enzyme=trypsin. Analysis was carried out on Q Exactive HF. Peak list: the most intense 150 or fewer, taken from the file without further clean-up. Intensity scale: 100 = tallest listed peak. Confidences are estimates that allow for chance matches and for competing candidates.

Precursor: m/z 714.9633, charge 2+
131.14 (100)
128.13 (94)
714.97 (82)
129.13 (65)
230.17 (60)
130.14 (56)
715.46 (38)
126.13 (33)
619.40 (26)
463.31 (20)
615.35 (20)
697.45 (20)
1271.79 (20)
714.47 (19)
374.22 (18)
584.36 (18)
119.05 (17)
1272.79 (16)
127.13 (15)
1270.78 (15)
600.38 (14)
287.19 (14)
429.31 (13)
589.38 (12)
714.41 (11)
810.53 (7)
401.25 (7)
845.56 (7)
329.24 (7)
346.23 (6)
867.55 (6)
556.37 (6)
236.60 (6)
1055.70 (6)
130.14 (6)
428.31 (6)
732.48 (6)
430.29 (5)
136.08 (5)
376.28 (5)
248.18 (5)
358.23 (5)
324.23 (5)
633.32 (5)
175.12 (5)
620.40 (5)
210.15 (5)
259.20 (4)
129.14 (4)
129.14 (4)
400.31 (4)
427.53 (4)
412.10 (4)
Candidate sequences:
1) (+229.16)-GSPILLGVSK(+229.16)	almost certain
Elemental formula: C60[13C]8H119N13[15N]2O17; Precursor mass error: +0.2 ppm; Backbone bonds with an ion: 8 of 9; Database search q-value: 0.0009
Fragment ions:
* 131.14 = tag reporter
* 128.13 = tag reporter
* 714.97 = precursor^2+
* 129.13 = tag reporter
* 230.17 = tag ion
* 130.14 = tag reporter
* 715.46 = precursor^2+ isotope
* 126.13 = tag reporter
* 619.40 = y4
* 463.31 = y2
* 697.45 = b5
* 374.22 = b2
* 584.36 = b4
* 127.13 = tag reporter
* 287.19 = b1
* 810.53 = b6
* 845.56 = y6
* 346.23 = a2
* 867.55 = b7
* 556.37 = a4
* 1055.70 = y8
* 130.14 = tag reporter
* 732.48 = y5
* 376.28 = y1
* 358.23 = y5-NH3^2+
* 324.23 = internal PIL
* 620.40 = y4 isotope
* 259.20 = a1
* 129.14 = tag reporter
* 129.14 = tag reporter